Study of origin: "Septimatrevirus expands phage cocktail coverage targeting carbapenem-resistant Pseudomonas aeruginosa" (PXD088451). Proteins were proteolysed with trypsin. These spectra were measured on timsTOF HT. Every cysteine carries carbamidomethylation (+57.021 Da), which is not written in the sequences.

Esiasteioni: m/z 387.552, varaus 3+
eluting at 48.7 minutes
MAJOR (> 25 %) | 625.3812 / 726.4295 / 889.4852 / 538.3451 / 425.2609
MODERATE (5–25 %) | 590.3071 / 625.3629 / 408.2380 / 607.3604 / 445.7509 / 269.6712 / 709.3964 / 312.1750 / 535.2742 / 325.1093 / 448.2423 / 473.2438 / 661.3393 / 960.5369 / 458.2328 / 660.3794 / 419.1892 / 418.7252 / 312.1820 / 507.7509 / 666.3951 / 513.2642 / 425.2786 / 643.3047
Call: VTAYTSILHR (confident, 99%)
Elemental formula: C52H85N15O15
Calculated mass: 1159.6350 Da
Intensity explained: 64%
Backbone bonds with an ion: 7 of 9
Observed mass: 1159.634 Da
Specificity: one end was not made by the enzyme
Identified fragments: y5 625.3812, y6 726.4295, y7 889.4852, y4 538.3451, y3 425.2609, y3-NH3 408.2380, y5-H2O 607.3604, y6-NH3 709.3964, y2 312.1750, y8 960.5369